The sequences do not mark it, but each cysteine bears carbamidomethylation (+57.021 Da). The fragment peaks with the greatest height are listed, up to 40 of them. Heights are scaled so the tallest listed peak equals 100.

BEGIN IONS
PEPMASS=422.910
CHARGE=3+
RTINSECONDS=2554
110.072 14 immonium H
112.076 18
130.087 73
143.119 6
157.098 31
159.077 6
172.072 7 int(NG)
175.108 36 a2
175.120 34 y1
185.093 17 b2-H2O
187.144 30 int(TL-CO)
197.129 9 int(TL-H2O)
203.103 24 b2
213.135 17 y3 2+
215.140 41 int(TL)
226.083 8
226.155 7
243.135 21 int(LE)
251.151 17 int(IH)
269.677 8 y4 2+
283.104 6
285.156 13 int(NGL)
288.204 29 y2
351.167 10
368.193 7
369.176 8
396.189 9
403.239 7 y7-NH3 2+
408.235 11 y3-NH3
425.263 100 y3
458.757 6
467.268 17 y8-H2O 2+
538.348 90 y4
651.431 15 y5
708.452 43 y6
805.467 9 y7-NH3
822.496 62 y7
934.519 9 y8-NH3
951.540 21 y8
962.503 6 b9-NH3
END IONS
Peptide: TTLENGLIHLR
Confidence in the match: high, 99%
Share of listed intensity explained: 78%; Protein's organism: Homo sapiens; Observed mass: 1265.708 Da

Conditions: Taxon: Homo sapiens. Ion dissociation was performed by HCD.